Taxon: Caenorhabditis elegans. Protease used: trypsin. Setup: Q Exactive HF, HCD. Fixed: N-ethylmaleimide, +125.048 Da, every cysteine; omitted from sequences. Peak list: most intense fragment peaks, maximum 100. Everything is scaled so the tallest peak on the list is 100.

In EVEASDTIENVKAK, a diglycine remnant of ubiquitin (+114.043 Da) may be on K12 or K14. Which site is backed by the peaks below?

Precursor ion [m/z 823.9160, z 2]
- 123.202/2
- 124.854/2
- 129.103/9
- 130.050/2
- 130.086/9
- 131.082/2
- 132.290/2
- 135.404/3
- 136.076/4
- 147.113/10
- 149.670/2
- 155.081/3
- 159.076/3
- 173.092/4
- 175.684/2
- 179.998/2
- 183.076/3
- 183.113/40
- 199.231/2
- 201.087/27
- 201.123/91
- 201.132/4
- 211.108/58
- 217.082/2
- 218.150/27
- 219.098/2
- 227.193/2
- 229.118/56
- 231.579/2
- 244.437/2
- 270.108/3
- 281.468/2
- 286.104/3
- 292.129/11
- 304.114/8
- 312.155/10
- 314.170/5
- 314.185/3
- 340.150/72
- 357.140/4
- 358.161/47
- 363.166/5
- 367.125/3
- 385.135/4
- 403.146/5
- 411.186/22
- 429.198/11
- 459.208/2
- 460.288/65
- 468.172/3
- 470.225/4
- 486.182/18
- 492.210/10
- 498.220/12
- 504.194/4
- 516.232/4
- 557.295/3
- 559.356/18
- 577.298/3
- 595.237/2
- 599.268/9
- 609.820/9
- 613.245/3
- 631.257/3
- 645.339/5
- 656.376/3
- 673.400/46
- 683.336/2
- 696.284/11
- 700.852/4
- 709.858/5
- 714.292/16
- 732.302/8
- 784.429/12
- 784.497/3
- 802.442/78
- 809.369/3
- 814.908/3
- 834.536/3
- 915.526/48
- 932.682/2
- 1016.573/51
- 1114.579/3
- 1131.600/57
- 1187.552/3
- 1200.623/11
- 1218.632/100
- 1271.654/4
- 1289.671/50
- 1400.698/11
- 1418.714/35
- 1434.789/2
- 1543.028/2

The site turns out to be K12: EVEASDTIENVK(gg)AK. y_1 at 147.113 and y_2 at 218.150 will fit K12 but will not fit K14.

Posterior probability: 99%
Fragment ions:
129.10: y_1-H2O
130.09: y_1-NH3
131.08: int(AS-CO)
147.11: y_1
159.08: int(AS)
173.09: int(EA-CO)
183.08: int(EA-H2O)
201.09: int(EA)
201.12: a_2
211.11: b_2-H2O
217.08: int(DT)
218.15: y_2
229.12: b_2
286.10: int(SDT-H2O)
304.11: int(SDT)
340.15: b_3-H2O
358.16: b_3
403.15: int(EASD)
411.19: b_4-H2O
429.20: b_4
459.21: int(DTIE)
460.29: y_3
498.22: b_5-H2O
516.23: b_5
557.30: y_9-H2O^2
559.36: y_4
609.82: y_10^2
613.25: b_6-H2O
631.26: b_6
645.34: y_11^2
656.38: y_5-NH3
673.40: y_5
700.85: y_12-H2O^2
709.86: y_12^2
714.29: b_7-H2O
732.30: b_7
784.43: y_6-H2O
802.44: y_6
814.91: prec-H2O^2
915.53: y_7
1016.57: y_8
1114.58: y_9-NH3
1131.60: y_9
1187.55: b_11
1200.62: y_10-H2O
1218.63: y_10
1271.65: y_11-H2O
1289.67: y_11
1400.70: y_12-H2O
1418.71: y_12